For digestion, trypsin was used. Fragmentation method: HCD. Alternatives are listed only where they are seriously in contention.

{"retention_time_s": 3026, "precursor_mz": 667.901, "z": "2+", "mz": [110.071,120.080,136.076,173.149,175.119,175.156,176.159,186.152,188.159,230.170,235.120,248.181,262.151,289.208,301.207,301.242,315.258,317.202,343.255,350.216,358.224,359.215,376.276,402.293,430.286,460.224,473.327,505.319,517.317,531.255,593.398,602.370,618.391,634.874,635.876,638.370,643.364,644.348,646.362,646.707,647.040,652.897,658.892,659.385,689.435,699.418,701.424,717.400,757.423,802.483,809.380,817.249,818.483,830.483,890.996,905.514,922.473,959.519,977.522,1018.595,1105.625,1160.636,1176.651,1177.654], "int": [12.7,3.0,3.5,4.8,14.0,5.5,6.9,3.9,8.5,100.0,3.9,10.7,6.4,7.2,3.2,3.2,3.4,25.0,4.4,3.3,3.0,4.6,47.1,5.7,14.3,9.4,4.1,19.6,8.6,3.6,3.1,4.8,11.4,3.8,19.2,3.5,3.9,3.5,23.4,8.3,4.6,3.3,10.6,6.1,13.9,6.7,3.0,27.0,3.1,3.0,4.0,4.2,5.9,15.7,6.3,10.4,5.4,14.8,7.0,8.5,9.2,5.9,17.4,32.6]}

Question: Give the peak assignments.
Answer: [(230.170, "intact tag"), (289.208, "a1"), (317.202, "b1"), (376.276, "y1"), (402.293, "a2"), (430.286, "b2"), (505.319, "y2"), (517.317, "b3"), (646.362, "b4"), (658.892, "precursor-H2O(2+)"), (659.385, "precursor-NH3(2+)"), (689.435, "y4"), (717.400, "b5"), (802.483, "a6"), (818.483, "y5"), (830.483, "b6"), (905.514, "y6"), (959.519, "b7"), (1018.595, "y7")]

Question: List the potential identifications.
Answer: (tmt)-SLSEAIEK(tmt) (0.99)

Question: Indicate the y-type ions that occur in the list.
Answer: y1, y2, y4, y5, y6 and y7.

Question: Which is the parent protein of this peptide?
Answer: Bridge-like lipid transfer protein family member 3B (BLTP3B, A0JNW5, Homo sapiens), residues 259 to 266 (not unique: other genes encoding it, 1).